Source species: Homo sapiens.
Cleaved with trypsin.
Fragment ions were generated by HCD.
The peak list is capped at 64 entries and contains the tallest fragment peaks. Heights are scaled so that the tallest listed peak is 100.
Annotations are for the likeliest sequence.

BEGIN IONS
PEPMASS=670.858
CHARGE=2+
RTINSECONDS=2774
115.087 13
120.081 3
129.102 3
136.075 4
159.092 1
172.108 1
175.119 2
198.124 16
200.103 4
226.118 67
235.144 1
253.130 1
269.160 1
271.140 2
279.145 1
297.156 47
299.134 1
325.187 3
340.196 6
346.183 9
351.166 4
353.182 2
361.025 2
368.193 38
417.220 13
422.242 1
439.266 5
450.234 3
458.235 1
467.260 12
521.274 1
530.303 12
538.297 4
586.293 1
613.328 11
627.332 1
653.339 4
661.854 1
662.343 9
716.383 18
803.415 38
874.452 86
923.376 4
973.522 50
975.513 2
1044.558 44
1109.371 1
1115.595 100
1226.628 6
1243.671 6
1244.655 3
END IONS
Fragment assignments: 175.12: y1+ +R, 346.18: y4+ +GGG, 417.22: y5+ +A, 530.30: y6+ +L, 716.38: y7+ +W, 803.42: y8+ +S, 874.45: y9+ +A, 973.52: y10+ +V, 1044.56: y11+ +A, 1115.60: y12+ +A, 226.12: b2+ +PQ, 297.16: b3+ +A, 368.19: b4+ +A, 467.26: b5+ +V, 538.30: b6+ +A, 1226.63: y13-NH3+, 613.33: y13-H2O++, 279.15: b3-H2O+, 351.17: b4-NH3+, 450.23: b5-NH3+, 521.27: b6-NH3+, 198.12: a2+, 269.16: a3+, 340.20: a4+, 439.27: a5+, 661.85: precursor-H2O++, 662.34: precursor-NH3++, 172.11: internal-QA-CO, 200.10: internal-QA, 271.14: internal-QAA, 159.09: imm(W)
Top hit: PQAAVASWLAGGGR
Confidence: 0.99
Calculated monoisotopic mass: 1339.6997 Da
Explained intensity: 91%
Bond coverage: 10 of 13
Measured neutral mass: 1339.701 Da